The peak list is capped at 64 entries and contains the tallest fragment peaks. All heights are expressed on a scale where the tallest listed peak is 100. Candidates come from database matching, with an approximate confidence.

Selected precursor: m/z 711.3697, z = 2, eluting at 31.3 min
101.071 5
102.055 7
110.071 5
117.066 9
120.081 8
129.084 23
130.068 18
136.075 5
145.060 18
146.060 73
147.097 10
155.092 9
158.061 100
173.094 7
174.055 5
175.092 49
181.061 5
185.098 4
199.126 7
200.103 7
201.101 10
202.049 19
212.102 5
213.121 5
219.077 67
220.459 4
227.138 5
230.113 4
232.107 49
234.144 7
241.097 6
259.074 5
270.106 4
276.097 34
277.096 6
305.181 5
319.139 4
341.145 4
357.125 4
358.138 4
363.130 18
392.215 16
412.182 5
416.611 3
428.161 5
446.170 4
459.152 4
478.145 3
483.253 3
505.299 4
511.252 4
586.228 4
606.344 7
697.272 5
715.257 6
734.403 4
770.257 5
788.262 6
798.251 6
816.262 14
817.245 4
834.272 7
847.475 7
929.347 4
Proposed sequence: GAAEM[Oxidation]VLQTISASK
ID confidence: 90%
Alternatives: none
Modified residues: oxidation on M5
Elemental formula: C59H104N16O22S
Explained intensity: 10%
Source protein: Ryanodine receptor 2 (Ryr2, E9Q401)
Residues: 3734-3747
Taxon: Mus musculus
Stretches of unproven order: G1-A3, E4-V6, S13-K14
Fragment assignments:
101.071 5 a2
102.055 7 Imm-E
110.071 5 ?
117.066 9 ?
120.081 8 ?
129.084 23 ?
130.068 18 ?
136.075 5 ?
145.060 18 ?
146.060 73 ?
147.097 10 ?
155.092 9 ?
158.061 100 ?
173.094 7 ?
174.055 5 ?
175.092 49 ?
181.061 5 ?
185.098 4 ?
199.126 7 ?
200.103 7 b3
201.101 10 ?
202.049 19 ?
212.102 5 ?
213.121 5 ?
219.077 67 ?
220.459 4 ?
227.138 5 ?
230.113 4 ?
232.107 49 ?
234.144 7 y2
241.097 6 ?
259.074 5 ?
270.106 4 ?
276.097 34 ?
277.096 6 ?
305.181 5 y3
319.139 4 ?
341.145 4 ?
357.125 4 ?
358.138 4 ?
363.130 18 ?
392.215 16 y4
412.182 5 b5-CH4SO
416.611 3 ?
428.161 5 ?
446.170 4 ?
459.152 4 ?
478.145 3 ?
483.253 3 ?
505.299 4 y5
511.252 4 b6-CH4SO
586.228 4 ?
606.344 7 y6
697.272 5 ?
715.257 6 ?
734.403 4 y7
770.257 5 ?
788.262 6 ?
798.251 6 ?
816.262 14 ?
817.245 4 ?
834.272 7 ?
847.475 7 y8
929.347 4 ?

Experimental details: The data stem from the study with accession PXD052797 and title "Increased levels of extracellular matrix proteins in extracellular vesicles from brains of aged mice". Source species: Mus musculus. Sample details: strain: C57BL/6J; material: brain extracellular vesicles. The digest was prepared with trypsin. The instrument was Q Exactive HF.